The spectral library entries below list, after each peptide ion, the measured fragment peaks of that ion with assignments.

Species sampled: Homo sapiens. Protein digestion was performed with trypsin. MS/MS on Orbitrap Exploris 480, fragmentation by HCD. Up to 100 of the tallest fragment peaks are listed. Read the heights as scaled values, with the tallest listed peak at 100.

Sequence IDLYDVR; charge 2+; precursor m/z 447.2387
[110.071,8]
[120.080,9]
[129.101,5]
[136.075,6] imm Y
[141.102,2]
[143.117,13]
[147.113,3]
[157.133,3]
[158.093,2] y1-NH3
[159.091,5]
[166.086,3]
[171.112,7]
[173.127,2]
[175.118,12] y1
[183.112,10]
[199.108,2]
[201.122,30] a2
[227.692,2]
[229.117,31] b2
[234.124,1]
[235.118,5]
[249.159,5]
[257.160,3] y2-NH3
[274.156,1]
[274.186,75] y2
[276.156,2]
[279.097,2] int(YD)
[301.172,2]
[333.185,2] y5 2+
[334.191,3]
[342.199,2] b3
[356.142,2]
[369.640,3]
[372.187,2] y3-NH3
[387.272,4]
[389.212,14] y3
[392.180,2] int(DLY)
[423.222,4]
[459.257,2]
[500.354,7]
[501.357,7]
[507.208,4] int(DLYD)
[537.264,5]
[547.294,3]
[552.275,37] y4
[556.312,2]
[582.243,3]
[599.291,3]
[599.419,3]
[600.427,5]
[601.421,4]
[602.815,2]
[611.817,5]
[620.823,4]
[649.341,2]
[665.215,3]
[665.358,67] y5
[723.342,19]
[739.263,2]
[762.375,4] y6-H2O
[763.367,4]
[780.237,1]
[780.384,100] y6
[794.379,13]
[872.471,2]
Assignment confidence: 0.99

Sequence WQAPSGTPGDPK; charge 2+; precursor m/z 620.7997
[110.070,4]
[120.080,21]
[129.102,51] y1-H2O
[130.064,5]
[132.080,6]
[136.074,4]
[145.060,7]
[147.112,7] y1
[159.091,77] imm W
[169.132,4]
[170.059,38]
[175.118,9]
[181.060,4]
[183.148,5]
[187.086,6]
[197.127,4]
[197.163,5]
[200.102,4]
[204.113,32]
[215.115,6]
[215.138,4]
[226.154,6] y2-H2O
[228.168,5]
[243.143,4]
[244.164,68] y2
[270.107,5] int(PGD)
[271.102,4]
[274.185,4]
[283.137,5]
[287.150,10] a2
[298.117,48] b2-NH3
[315.143,79] b2
[320.121,5]
[324.132,8]
[325.145,5]
[343.159,9] int(PSGT)
[352.126,16]
[368.115,5]
[369.150,9] b3-NH3
[386.125,13]
[386.179,37] b3
[414.198,9]
[420.206,5]
[428.214,9] y9 2+
[441.737,4]
[460.734,6]
[463.727,4] y10 2+
[505.201,4]
[513.264,38] y5
[515.189,5]
[518.750,5] y11-H2O 2+
[525.221,4]
[533.198,4]
[550.223,6]
[578.297,5]
[594.248,13]
[603.277,7]
[603.769,18]
[611.298,15]
[611.825,5]
[612.257,67]
[612.774,7]
[635.327,26]
[636.338,11]
[665.286,6]
[670.360,13]
[671.350,16]
[683.296,64]
[692.343,85]
[723.328,5]
[724.333,6]
[731.394,6]
[734.388,4]
[735.393,5]
[758.359,10] y8
[785.387,14]
[786.389,18]
[787.382,5]
[837.399,6] y9-H2O
[839.412,43]
[855.416,100] y9
[882.465,4]
[898.469,10]
[899.471,18]
[908.437,7] y10-H2O
[920.452,8]
[926.453,85] y10
[936.424,4]
[953.454,12]
[963.375,4]
[997.490,10]
[998.574,22]
[1010.475,10]
[1011.550,15]
[1012.557,40]
[1037.490,16] y11-NH3
[1092.482,4]
[1110.599,4]
[1111.626,11]
[1112.614,8]
Assignment confidence: 0.99

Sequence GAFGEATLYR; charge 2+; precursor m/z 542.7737
[110.071,15]
[113.071,6]
[120.080,100] imm F
[127.086,7]
[129.066,6] b2
[129.102,17]
[130.086,7]
[136.075,36] imm Y
[147.113,14]
[159.076,4]
[169.097,6]
[169.133,10]
[173.092,4]
[175.119,14] y1
[183.113,4]
[185.165,11]
[187.108,10]
[187.144,17]
[191.119,5]
[201.122,6]
[205.097,11]
[213.160,8]
[215.102,13]
[215.139,4]
[217.186,4]
[221.092,9]
[227.684,7]
[232.137,6]
[245.077,9]
[249.160,8]
[262.138,6]
[284.160,5]
[298.140,13]
[301.188,5]
[310.150,7]
[316.096,5]
[326.132,7]
[334.137,5] int(FGE)
[338.182,8] y2
[344.143,23]
[383.167,5]
[392.703,8]
[397.208,23]
[402.145,8]
[415.218,5] int(EATL)
[416.258,5]
[422.169,12]
[430.136,7]
[435.690,7]
[443.214,14]
[444.696,6]
[451.265,4] y3
[479.224,6]
[483.732,6]
[486.732,7]
[512.230,7]
[521.236,12]
[533.755,8]
[551.764,5]
[552.310,17] y4
[559.226,16]
[564.638,4]
[587.787,5]
[602.324,12]
[623.351,30] y5
[624.368,5]
[629.286,4]
[637.335,5]
[641.331,10]
[647.336,8]
[659.345,51]
[672.318,11]
[673.301,7]
[734.383,19] y6-H2O
[752.389,21] y6
[753.404,7]
[758.401,5]
[765.409,12]
[791.398,9] y7-H2O
[801.364,7]
[809.407,72] y7
[864.474,5]
[869.443,36]
[870.433,19]
[873.366,13]
[888.393,23]
[889.384,9]
[921.504,8]
[956.478,16] y8
[972.420,5]
[984.474,12]
[985.449,5]
[994.451,6]
Assignment confidence: 0.99

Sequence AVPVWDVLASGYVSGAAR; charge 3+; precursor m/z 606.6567
[120.081,10]
[136.076,67] imm Y
[143.118,37] a2
[145.061,7]
[145.097,7]
[147.113,10]
[157.132,5]
[159.076,5]
[159.092,6] imm W
[169.133,13]
[171.113,18] b2
[175.119,9] y1
[185.129,7]
[187.107,5]
[193.097,6]
[197.128,11]
[199.182,7]
[200.103,7] int(GAA)
[207.113,17]
[226.117,5]
[227.680,6]
[228.098,8]
[228.943,4]
[235.108,9]
[243.134,5]
[246.108,9]
[255.145,7]
[260.197,4]
[271.140,7]
[272.171,8]
[280.661,7] y6 2+
[299.133,8]
[308.126,6] int(SGY)
[314.171,4]
[355.705,4]
[356.214,4]
[374.214,29] y4
[391.219,4]
[400.061,4]
[401.184,8] int(VWD)
[425.723,7]
[427.251,4]
[435.232,5]
[454.238,6]
[454.733,5]
[461.246,100] y5
[498.234,24] int(PVWD)
[529.109,6]
[541.267,7]
[553.284,5]
[553.611,7]
[560.315,52] y6
[569.308,6]
[570.315,6]
[572.283,6]
[573.357,9]
[597.298,31] int(PVWDV)
[598.314,9]
[601.293,9]
[609.792,5]
[659.322,33]
[682.375,5]
[686.447,7]
[692.355,5]
[696.352,11]
[708.854,19]
[710.387,19] int(PVWDVL)
[723.373,20] y7
[743.865,8]
[744.354,6]
[752.372,88]
[767.397,8] b7
[780.401,28] y8
[781.414,24]
[787.890,60]
[792.431,4]
[793.373,5]
[807.891,5]
[810.391,13]
[838.417,16]
[852.455,4]
[866.924,12]
[867.428,37] y9
[868.447,22]
[869.432,8]
[897.438,11]
[907.467,7]
[908.460,7]
[923.482,6]
[925.479,12]
[938.477,22] y10
[987.565,7]
[1044.516,9]
[1051.542,11] y11
[1088.555,5]
[1089.533,6]
[1127.068,5]
[1150.626,5] y12
[1451.716,5] y14
[1452.710,7] y14 13C
Assignment confidence: 0.99